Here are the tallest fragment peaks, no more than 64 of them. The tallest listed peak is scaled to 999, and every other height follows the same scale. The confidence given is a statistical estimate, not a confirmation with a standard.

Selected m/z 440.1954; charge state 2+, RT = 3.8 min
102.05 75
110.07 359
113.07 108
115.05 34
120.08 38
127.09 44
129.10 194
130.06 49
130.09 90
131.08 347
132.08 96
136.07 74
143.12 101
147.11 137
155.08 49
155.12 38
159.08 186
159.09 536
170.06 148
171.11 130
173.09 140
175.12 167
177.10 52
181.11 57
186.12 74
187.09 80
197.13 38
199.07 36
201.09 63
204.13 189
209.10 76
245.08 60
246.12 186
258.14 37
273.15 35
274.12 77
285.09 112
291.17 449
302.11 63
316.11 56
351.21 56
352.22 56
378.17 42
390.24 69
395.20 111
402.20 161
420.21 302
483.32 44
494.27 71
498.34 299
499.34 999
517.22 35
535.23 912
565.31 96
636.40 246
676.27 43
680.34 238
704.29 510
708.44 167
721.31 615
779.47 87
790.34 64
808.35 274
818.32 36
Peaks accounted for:
- imm. E, 102.05
- y1-H2O, 129.10
- y1-NH3, 130.09
- a2, 131.08
- y1, 147.11
- b2, 159.08
- imm. W, 159.09
- y2-H2O, 186.12
- y2, 204.13
- internal DE, 245.08
- internal SW-CO, 246.12
- y3-H2O, 273.15
- internal SW, 274.12
- y3, 291.17
- internal WD, 302.11
- y4-H2O, 402.20
- y4, 420.21
- y5-H2O, 517.22
- y5, 535.23
- y6-NH3, 704.29
- y6, 721.31
- y7-H2O, 790.34
- y7, 808.35
Sequence: ASWDESGK (confident)
PTMs: none
Elemental formula: C37H54N10O15
Share of listed intensity explained: 53%
Bond coverage: 7 of 7
Precursor neutral mass: 878.376 Da
Residues the ladder does not order: none

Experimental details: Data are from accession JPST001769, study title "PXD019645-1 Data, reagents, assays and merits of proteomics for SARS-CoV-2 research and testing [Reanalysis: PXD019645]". Protein cleavage by trypsin. Analysis was carried out on Orbitrap Fusion Lumos.